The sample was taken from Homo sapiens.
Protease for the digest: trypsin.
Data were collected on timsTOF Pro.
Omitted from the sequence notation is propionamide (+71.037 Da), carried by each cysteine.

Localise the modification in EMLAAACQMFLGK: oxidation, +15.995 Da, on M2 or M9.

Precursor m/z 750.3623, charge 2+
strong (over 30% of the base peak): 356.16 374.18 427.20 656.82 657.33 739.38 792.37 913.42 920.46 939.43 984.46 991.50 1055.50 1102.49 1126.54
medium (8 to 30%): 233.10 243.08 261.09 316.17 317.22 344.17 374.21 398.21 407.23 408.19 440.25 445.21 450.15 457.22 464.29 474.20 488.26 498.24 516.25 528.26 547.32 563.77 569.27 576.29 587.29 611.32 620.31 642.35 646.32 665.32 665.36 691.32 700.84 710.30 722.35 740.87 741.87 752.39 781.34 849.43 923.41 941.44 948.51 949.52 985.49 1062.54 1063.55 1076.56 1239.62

y7 at 913.42, y8 at 984.46 and y9 at 1055.50 can be matched with the modification on M9, but not with it on M2. So it is M9: EMLAAACQM(ox)FLGK.

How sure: 99%
What each peak is: [(317.22, "y3"), (464.29, "y4"), (611.32, "y5"), (739.38, "y6"), (913.42, "y7"), (457.22, "y7^2"), (984.46, "y8"), (1055.50, "y9"), (528.26, "y9^2"), (1126.54, "y10"), (563.77, "y10^2"), (1239.62, "y11"), (620.31, "y11^2"), (261.09, "b2"), (374.18, "b3"), (445.21, "b4"), (516.25, "b5"), (587.29, "b6"), (547.32, "y5-64"), (722.35, "y6-17"), (849.43, "y7-64"), (920.46, "y8-64"), (991.50, "y9-64"), (1062.54, "y10-64"), (243.08, "b2-18"), (356.16, "b3-18"), (427.20, "b4-18"), (498.24, "b5-18"), (569.27, "b6-18"), (233.10, "a2"), (488.26, "a5"), (316.17, "int(MLA)"), (450.15, "int(CQM(ox))")]